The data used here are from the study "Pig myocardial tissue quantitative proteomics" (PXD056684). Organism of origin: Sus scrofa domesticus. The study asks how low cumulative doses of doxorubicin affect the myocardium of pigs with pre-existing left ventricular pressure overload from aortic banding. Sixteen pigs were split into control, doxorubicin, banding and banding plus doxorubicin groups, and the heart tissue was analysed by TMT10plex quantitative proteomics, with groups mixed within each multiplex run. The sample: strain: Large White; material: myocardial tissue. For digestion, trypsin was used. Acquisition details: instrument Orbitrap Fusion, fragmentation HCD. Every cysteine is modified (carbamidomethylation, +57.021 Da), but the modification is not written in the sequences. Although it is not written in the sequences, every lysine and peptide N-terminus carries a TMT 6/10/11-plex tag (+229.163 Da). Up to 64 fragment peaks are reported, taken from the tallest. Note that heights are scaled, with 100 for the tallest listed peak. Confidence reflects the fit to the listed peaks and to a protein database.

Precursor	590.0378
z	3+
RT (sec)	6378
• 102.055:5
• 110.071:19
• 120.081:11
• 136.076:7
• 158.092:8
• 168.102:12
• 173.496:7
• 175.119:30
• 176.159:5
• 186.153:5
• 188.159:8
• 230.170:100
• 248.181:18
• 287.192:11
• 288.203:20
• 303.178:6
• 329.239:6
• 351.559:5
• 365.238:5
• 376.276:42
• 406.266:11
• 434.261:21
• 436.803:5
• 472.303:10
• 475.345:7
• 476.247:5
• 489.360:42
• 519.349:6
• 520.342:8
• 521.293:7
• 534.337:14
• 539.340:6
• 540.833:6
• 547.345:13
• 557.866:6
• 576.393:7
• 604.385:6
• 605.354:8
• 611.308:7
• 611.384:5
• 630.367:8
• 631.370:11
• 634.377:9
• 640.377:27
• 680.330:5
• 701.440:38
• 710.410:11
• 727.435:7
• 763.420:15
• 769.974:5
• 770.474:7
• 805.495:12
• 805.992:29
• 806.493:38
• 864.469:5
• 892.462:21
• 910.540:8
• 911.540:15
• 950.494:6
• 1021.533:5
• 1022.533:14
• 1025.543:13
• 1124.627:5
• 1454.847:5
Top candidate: GFIYKPDLK
Match confidence: high
Also possible: none close
Mass error: +0.7 ppm
Bonds covered: 8 of 8
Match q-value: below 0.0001
Fragment annotation: y1 at 376.276 | y2 at 489.360 | y3 at 604.385 | y4 at 701.440 | y6++ at 611.384 | b1 at 287.192 | b2 at 434.261 | b3 at 547.345 | b4 at 710.410 | b5++ at 534.337 | b7++ at 640.377 | b7-H2O++ at 631.370 | a2 at 406.266 | a3 at 519.349 | F immonium at 120.081 | Y immonium at 136.076 | intact tag at 230.170